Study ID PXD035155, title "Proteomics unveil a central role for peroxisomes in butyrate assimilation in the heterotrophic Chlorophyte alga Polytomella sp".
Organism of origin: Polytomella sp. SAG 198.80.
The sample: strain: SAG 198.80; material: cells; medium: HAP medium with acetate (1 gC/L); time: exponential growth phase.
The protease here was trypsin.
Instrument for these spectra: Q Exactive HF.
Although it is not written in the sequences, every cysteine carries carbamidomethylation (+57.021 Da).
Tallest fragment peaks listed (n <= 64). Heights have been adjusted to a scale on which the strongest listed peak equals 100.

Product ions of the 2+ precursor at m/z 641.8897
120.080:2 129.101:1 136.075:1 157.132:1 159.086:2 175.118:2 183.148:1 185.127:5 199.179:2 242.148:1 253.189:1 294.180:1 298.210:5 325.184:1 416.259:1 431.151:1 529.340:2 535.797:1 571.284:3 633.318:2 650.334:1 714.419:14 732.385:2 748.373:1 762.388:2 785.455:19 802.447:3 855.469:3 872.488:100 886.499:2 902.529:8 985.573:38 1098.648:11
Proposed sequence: LALISAANLAGLR (99%)
Theoretical neutral mass: 1281.7769 Da
Error: -9.4 ppm
Matched intensity: 83%
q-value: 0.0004
Residues whose order the peaks leave open: L1-A2, A7-N8, A10-L12
Ion assignments:
120.080 2 n/a
129.101 1 n/a
136.075 1 n/a
157.132 1 a2
159.086 2 n/a
175.118 2 y1
183.148 1 n/a
185.127 5 b2
199.179 2 n/a
242.148 1 internal-LAG
253.189 1 n/a
294.180 1 n/a
298.210 5 b3
325.184 1 n/a
416.259 1 y4
431.151 1 n/a
529.340 2 y5
535.797 1 n/a
571.284 3 n/a
633.318 2 n/a
650.334 1 n/a
714.419 14 y7
732.385 2 n/a
748.373 1 n/a
762.388 2 n/a
785.455 19 y8
802.447 3 n/a
855.469 3 y9-NH3
872.488 100 y9
886.499 2 n/a
902.529 8 n/a
985.573 38 y10
1098.648 11 y11